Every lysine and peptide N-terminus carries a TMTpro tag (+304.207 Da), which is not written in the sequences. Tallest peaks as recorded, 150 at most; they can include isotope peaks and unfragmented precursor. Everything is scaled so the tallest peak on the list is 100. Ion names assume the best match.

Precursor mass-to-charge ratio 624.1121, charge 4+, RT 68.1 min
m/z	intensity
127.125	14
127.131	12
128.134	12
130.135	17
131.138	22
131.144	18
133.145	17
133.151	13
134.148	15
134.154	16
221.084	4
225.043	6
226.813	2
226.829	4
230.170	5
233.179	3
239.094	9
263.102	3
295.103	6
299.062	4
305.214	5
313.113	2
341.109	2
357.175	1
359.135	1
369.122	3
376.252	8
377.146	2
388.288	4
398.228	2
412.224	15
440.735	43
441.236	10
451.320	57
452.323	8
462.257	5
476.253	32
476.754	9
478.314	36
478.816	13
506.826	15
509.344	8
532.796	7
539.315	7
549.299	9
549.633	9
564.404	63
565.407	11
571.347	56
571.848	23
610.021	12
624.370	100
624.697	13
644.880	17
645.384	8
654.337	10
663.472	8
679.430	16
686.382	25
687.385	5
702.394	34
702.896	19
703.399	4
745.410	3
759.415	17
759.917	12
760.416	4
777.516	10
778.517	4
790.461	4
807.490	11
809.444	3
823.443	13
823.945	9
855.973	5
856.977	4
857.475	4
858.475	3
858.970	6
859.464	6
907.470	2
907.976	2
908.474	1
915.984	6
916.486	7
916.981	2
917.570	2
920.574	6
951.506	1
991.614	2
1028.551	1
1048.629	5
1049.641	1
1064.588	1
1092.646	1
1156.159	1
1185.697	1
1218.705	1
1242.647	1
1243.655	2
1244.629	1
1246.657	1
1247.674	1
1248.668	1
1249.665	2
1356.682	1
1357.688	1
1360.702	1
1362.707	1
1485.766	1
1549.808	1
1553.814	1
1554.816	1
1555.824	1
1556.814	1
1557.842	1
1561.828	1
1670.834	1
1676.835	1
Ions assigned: {"451.320": "y1 +K", "564.404": "y2 +L", "663.472": "y3 +V", "777.516": "y4 +N", "376.252": "b1 +A", "478.314": "b3^2+ +FK", "506.826": "b4^2+ +G", "571.347": "b5^2+ +E", "644.880": "b6^2+ +F", "702.394": "b7^2+ +D", "759.415": "b8^2+ +N", "823.443": "b9^2+ +Q", "858.970": "b10^2+ +A", "915.984": "b11^2+ +N", "907.470": "b11-NH3^2+", "263.102": "internal FD", "377.146": "internal FDN", "305.214": "cleaved tag", "127.125": "reporter", "127.131": "reporter", "128.134": "reporter", "130.135": "reporter", "131.138": "reporter", "131.144": "reporter", "133.145": "reporter", "133.151": "reporter", "134.148": "reporter", "134.154": "reporter", "452.323": "y1 isotope", "478.816": "b3^2+ isotope", "565.407": "y2 isotope", "571.848": "b5^2+ isotope", "645.384": "b6^2+ isotope", "702.896": "b7^2+ isotope", "703.399": "b7^2+ 2nd isotope", "759.917": "b8^2+ isotope", "760.416": "b8^2+ 2nd isotope", "778.517": "y4 isotope", "823.945": "b9^2+ isotope", "907.976": "b11-NH3^2+ isotope", "908.474": "b11-NH3^2+ 2nd isotope", "916.486": "b11^2+ isotope", "916.981": "b11^2+ 2nd isotope"}
Ranking:
1. AFKGEFDNQANVLK (confidence 0.99)
Monoisotopic mass: 2492.4209 Da; Error: -0.6 ppm; Matched intensity: 57%; Bond coverage: 12 of 13; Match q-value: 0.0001; Protein match: Peptidyl-dipeptidase (dcp, Q6MII6); Protein positions: 250-263; Organism: Bdellovibrio bacteriovorus; Order not shown by the fragments: F2-K3

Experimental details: Derived from Bdellovibrio bacteriovorus HD100. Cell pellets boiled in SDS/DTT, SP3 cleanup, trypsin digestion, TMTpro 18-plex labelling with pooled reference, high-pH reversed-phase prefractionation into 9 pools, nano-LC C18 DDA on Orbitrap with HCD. The sample: strain: HD100 and K-12 MG1655; material: cell pellet; genotype: wild type; medium: Ca/HEPES buffer. The digesting enzyme was trypsin. MS/MS acquired on Orbitrap Fusion Lumos.